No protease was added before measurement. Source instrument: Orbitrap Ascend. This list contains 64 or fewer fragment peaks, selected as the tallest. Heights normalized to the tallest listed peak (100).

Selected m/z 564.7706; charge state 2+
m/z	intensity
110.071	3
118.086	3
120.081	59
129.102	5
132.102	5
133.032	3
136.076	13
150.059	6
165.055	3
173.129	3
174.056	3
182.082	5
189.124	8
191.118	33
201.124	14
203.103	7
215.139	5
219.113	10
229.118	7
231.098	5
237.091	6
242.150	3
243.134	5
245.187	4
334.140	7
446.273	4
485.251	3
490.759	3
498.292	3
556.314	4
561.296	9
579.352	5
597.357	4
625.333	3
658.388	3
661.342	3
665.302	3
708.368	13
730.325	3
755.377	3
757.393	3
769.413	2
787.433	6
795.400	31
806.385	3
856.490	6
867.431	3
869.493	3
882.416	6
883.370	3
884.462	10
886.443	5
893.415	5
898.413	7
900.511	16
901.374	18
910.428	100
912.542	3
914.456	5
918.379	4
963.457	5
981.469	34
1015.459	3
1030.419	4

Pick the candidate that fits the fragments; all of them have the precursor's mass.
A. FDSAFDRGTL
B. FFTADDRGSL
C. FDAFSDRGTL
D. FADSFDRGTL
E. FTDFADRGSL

Answer: D

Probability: 99%
Peak assignments:
m/z 120.081: imm(F)
m/z 132.102: y1
m/z 191.118: a2
m/z 215.139: y2-H2O
m/z 219.113: b2
m/z 334.140: b3
m/z 446.273: y4
m/z 561.296: y5
m/z 708.368: y6
m/z 795.400: y7
m/z 910.428: y8
m/z 963.457: y9-H2O
m/z 981.469: y9